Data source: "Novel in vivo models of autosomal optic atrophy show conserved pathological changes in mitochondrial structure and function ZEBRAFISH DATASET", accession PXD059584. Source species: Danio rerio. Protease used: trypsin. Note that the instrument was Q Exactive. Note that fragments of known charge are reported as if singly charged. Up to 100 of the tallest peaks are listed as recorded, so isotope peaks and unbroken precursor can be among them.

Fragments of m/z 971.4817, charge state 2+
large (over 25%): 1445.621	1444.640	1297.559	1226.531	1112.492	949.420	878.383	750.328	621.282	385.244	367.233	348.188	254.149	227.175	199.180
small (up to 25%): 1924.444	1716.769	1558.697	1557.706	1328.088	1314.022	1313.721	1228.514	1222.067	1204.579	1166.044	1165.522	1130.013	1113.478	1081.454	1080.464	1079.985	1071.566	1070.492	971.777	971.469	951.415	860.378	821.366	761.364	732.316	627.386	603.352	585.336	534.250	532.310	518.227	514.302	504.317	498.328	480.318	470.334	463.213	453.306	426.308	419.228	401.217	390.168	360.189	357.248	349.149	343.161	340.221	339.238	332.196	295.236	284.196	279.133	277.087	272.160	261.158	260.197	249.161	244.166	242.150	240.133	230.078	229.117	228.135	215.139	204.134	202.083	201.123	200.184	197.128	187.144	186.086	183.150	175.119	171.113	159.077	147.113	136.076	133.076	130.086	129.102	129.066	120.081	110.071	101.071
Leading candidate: LLGTLFANYAGAESADSGGK (confident, 99%)
PTMs: none; Theoretical neutral mass: 1940.9480 Da; Error: +0.5 ppm; Explained intensity: 72%; Cleavages seen: 18 of 19; Taxon: Danio rerio
Annotation:
101.071 int. AG-CO
120.081 Imm-F
129.066 int. AG
129.102 y1-H2O
130.086 y1-NH3
136.076 Imm-Y
147.113 y1
159.077 int. GT
171.113 int. LG
186.086 int. AN
187.144 int. TL-CO
197.128 int. TL-H2O
199.180 a2
200.184 a2 isotope
202.083 int. SGG
204.134 y2
215.139 int. TL
227.175 b2
254.149 int. LGT-H2O
261.158 y3
272.160 int. LGT
284.196 b3
332.196 int. LFA
348.188 y4
349.149 int. ANY
357.248 a4
367.233 b4-H2O
385.244 b4
419.228 int. GTLF
463.213 y5
470.334 a5
480.318 b5-H2O
498.328 b5
534.250 y6
621.282 y7
627.386 b6-H2O
732.316 y8-H2O
750.328 y8
821.366 y9
860.378 y10-H2O
878.383 y10
949.420 y11
1112.492 y12
1226.531 y13
1297.559 y14
1444.640 y15
1557.706 y16
1558.697 y16 isotope